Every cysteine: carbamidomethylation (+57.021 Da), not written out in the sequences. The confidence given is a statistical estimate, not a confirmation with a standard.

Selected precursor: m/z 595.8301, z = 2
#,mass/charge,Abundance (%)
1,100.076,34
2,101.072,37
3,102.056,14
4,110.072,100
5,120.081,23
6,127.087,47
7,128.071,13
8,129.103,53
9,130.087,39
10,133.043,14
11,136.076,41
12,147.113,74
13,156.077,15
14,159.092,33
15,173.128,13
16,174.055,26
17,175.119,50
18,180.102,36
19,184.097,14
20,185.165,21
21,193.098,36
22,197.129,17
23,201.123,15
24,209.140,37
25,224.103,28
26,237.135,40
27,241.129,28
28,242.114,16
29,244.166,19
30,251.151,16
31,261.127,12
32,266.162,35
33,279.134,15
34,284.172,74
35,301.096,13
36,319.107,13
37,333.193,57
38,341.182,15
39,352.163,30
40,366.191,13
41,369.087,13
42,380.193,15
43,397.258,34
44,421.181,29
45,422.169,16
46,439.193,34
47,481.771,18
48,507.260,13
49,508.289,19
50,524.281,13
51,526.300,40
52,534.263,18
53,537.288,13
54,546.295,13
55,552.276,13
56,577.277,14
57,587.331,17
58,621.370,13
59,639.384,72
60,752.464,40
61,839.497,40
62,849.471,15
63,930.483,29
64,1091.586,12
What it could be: {"DSHVLIELHK": 0.99}
PTMs: none; Monoisotopic mass: 1189.6455 Da; Precursor mass error: +0.1 ppm; Intensity explained: 41%; Protein: Cdc42-interacting protein 4 (TRIP10, Q15642); Protein positions: 264-273; Taxon: Homo sapiens; Measured neutral mass: 1189.646 Da; Termini: one end was not made by the enzyme; Order taken from the database: D1-V4
Peak labels: E immonium (102.06); H immonium (110.07); y1-H2O (129.10); y1-NH3 (130.09); y1 (147.11); y2-H2O (266.16); y2 (284.17); ELH internal (380.19); y3 (397.26); b4-H2O (421.18); b4 (439.19); y4-H2O (508.29); a5 (524.28); y4 (526.30); b5-H2O (534.26); b5 (552.28); y5-H2O (621.37); y5 (639.38); y6 (752.46)

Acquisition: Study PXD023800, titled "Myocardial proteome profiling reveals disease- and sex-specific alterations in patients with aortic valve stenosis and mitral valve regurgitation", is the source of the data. The biological source of the sample is Homo sapiens. Experimental condition: run type: pooled QC; method: Q Exactive HF-X, label-free data-dependent acquisition, unfractionated. Proteolysis was carried out with trypsin. Fragmentation = HCD.